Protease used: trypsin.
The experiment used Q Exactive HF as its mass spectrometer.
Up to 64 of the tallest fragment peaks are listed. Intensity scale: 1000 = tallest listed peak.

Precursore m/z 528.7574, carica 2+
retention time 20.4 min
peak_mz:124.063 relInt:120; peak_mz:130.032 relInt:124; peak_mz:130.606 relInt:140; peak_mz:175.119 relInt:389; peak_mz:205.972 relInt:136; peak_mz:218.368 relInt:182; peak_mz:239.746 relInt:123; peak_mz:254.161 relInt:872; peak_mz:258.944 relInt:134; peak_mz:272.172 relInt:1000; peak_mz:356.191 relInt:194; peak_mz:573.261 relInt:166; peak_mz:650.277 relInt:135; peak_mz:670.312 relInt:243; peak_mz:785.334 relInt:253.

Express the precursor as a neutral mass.
1055.500 Da, calculated as (m/z − 1.00728) × 2.

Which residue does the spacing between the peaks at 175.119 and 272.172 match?
With a residue mass of 97.053, proline (P) matches the gap of 97.053.

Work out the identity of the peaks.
{"175.119": "y(1)", "272.172": "y(2)", "573.261": "b(5)", "670.312": "b(6)", "785.334": "b(7)", "254.161": "y(2)-H2O"}

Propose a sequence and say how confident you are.
DTRAEPDPR
Est. probability: 0.99

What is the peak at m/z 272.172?
At m/z 272.172 the ion is y(2), which denotes the last 2 residues (PR), charge 1+.

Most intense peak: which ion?
The signal at m/z 272.172 corresponds to y(2), namely the last 2 residues (PR), charge 1+.

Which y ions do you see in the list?
y1 and y2.